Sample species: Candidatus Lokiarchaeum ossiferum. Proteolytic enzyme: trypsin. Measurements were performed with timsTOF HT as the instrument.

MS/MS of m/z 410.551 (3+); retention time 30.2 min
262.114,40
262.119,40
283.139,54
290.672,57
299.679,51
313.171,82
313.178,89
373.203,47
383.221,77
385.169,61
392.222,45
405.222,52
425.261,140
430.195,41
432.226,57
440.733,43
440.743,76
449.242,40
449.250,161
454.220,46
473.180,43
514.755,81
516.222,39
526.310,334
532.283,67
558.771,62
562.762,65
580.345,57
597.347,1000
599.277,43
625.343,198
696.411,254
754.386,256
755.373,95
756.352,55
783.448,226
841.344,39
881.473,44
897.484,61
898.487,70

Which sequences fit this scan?
GGAFNSVATLHR - near certain

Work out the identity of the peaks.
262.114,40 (unknown)
262.119,40 (int(FN))
283.139,54 (unknown)
290.672,57 (unknown)
299.679,51 (unknown)
313.171,82 (unknown)
313.178,89 (unknown)
373.203,47 (unknown)
383.221,77 (y7-H2O++)
385.169,61 (unknown)
392.222,45 (y7++)
405.222,52 (unknown)
425.261,140 (y3)
430.195,41 (unknown)
432.226,57 (unknown)
440.733,43 (y8-NH3++)
440.743,76 (unknown)
449.242,40 (unknown)
449.250,161 (y8++)
454.220,46 (unknown)
473.180,43 (unknown)
514.755,81 (unknown)
516.222,39 (b6-H2O)
526.310,334 (y4)
532.283,67 (unknown)
558.771,62 (unknown)
562.762,65 (unknown)
580.345,57 (unknown)
597.347,1000 (y5)
599.277,43 (unknown)
625.343,198 (unknown)
696.411,254 (y6)
754.386,256 (unknown)
755.373,95 (unknown)
756.352,55 (unknown)
783.448,226 (y7)
841.344,39 (unknown)
881.473,44 (unknown)
897.484,61 (y8)
898.487,70 (unknown)

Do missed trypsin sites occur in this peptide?
Zero.

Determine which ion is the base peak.
Peak m/z 597.347 -> y5: the last 5 residues (ATLHR), charge 1+.

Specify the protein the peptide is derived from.
Large ribosomal subunit protein eL19 (rpl19e, A0ABY6HUR9), residues 128 to 139.

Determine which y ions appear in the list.
y3, y4, y5, y6, y7 and y8.